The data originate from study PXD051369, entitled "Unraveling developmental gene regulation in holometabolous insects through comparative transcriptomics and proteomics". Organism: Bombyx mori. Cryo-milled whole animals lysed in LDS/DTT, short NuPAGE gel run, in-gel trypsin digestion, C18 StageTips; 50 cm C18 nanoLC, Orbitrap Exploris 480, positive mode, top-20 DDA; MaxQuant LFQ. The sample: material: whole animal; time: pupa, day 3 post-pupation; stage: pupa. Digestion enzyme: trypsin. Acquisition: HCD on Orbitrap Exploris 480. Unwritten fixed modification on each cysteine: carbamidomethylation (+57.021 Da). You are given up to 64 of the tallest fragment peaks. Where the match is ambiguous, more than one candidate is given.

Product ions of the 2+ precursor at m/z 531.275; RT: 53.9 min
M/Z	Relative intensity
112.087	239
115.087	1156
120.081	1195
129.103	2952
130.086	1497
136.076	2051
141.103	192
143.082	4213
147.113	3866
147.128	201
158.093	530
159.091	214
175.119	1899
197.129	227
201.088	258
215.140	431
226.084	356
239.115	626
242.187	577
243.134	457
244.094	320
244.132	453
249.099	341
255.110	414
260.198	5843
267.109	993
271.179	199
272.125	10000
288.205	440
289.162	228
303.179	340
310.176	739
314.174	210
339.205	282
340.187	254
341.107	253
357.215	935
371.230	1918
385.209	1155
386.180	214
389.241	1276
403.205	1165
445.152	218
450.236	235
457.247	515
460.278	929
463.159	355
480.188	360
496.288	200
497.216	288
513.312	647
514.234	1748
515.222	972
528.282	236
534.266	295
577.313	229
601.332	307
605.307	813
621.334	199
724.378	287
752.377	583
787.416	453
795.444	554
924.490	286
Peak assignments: 147.113 [y1 +K], 310.176 [y2 +Y], 457.247 [y3 +F], 528.282 [y4 +A], 795.444 [y7 +GPL], 924.490 [y8 +E], 267.109 [b2 +HE], 534.266 [b5 +GPL], 605.307 [b6 +A], 752.377 [b7 +F], 129.103 [y1-H2O], 130.086 [y1-NH3], 249.099 [b2-H2O], 239.115 [a2], 577.313 [a6], 724.378 [a7], 339.205 [int. GPLA], 120.081 [imm F], 136.076 [imm Y]
Proposed peptides:
- HEGPLAFYK - 0.99
Modified residues: none; Molecular formula: C51H72N12O13; Share of listed intensity explained: 30%; Bond coverage: 6 of 8; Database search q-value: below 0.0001; Protein: Citrate transport protein (A0A8R1WFC9); Residues: 277-285; Organism: Bombyx mori; Precursor neutral mass: 1060.535 Da; Order not fixed by the main ion series: G3-L5